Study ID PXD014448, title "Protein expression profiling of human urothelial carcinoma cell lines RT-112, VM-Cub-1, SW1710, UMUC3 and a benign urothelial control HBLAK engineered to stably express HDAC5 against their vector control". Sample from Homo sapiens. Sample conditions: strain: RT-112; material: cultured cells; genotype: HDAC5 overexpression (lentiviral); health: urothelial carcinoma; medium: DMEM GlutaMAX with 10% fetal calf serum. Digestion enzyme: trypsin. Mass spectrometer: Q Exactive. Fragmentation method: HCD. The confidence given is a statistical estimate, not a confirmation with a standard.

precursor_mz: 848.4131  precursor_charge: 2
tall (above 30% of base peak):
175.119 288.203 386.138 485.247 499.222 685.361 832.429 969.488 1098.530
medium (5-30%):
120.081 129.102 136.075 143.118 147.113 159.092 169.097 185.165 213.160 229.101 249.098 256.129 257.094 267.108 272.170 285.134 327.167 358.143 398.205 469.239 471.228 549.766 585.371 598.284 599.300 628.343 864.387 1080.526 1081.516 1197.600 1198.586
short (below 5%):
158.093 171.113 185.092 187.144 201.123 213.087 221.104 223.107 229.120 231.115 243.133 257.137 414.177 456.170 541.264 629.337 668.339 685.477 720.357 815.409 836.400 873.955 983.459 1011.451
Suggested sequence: C(pyrocam)LELVEHFGPNELR, 0.75; else other, 0.25
Precursor neutral mass: 1694.812 Da
Annotated peaks: {"175.12": "y1 +R", "288.20": "y2 +L", "628.34": "y5 +PNE", "685.36": "y6 +G", "832.43": "y7 +F", "969.49": "y8 +H", "485.25": "y8++", "1098.53": "y9 +E", "549.77": "y9++", "1197.60": "y10 +V", "599.30": "y10++", "720.36": "y12++ +EL", "257.09": "b2 +C(pyrocam)L", "386.14": "b3 +E", "499.22": "b4 +L", "598.28": "b5 +V", "864.39": "b7 +EH", "1011.45": "b8 +F", "158.09": "y1-NH3", "668.34": "y6-NH3", "815.41": "y7-NH3", "1080.53": "y9-H2O", "1081.52": "y9-NH3", "229.10": "a2", "358.14": "a3", "471.23": "a4", "836.40": "a7", "983.46": "a8", "185.17": "int(LV-CO)", "201.12": "int(VE-CO)", "213.16": "int(LV)", "229.12": "int(VE)", "243.13": "int(LE)", "249.10": "int(EH-H2O)", "257.14": "int(HF-CO)", "267.11": "int(EH)", "285.13": "int(HF)", "414.18": "int(EHF)", "120.08": "immonium F"}